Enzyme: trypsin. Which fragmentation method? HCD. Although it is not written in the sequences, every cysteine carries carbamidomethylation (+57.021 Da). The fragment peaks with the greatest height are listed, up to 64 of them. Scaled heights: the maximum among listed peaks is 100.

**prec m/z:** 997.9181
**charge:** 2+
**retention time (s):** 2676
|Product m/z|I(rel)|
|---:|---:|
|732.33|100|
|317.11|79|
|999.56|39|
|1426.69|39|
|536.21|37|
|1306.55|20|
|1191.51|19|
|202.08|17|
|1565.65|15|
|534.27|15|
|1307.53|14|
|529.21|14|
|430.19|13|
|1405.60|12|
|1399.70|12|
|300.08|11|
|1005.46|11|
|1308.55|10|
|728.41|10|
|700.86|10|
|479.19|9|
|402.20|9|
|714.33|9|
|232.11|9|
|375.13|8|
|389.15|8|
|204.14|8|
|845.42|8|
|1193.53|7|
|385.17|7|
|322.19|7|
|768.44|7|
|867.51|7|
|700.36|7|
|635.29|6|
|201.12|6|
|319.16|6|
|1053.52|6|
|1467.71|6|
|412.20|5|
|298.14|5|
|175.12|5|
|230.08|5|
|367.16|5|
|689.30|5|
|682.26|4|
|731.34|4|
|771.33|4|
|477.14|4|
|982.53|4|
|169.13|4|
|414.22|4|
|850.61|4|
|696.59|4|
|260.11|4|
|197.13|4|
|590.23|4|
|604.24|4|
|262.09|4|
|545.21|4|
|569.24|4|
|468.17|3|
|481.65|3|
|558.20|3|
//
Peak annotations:
204.14  y2 +GK
319.16  y3 +D
479.19  y4 +C
536.21  y5 +G
635.29  y6 +V
732.33  y7 +P
845.42  y8 +L
1005.46  y9 +C
1191.51  y11 +GE
1306.55  y12 +D
1405.60  y13 +V
1565.65  y14 +C
202.08  b2 +SN
317.11  b3 +D
430.19  b4 +I
590.23  b5 +C
689.30  b6 +V
714.33  y7-H2O
300.08  b3-NH3
402.20  a4
169.13  internal PV-CO
197.13  internal PV
230.08  internal ND
232.11  internal CV-CO
260.11  internal CV
375.13  internal CVD
389.15  internal DIC
529.21  internal PVGCD
Putative IDs:
  SNDICVDGECLPVGCDGK (0.99)
Elemental formula: C78H127N23O32S3 | Calculated monoisotopic mass: 1993.8180 Da | Precursor error: +1.8 ppm | Matched intensity: 61% | Backbone bonds with an ion: 14 of 17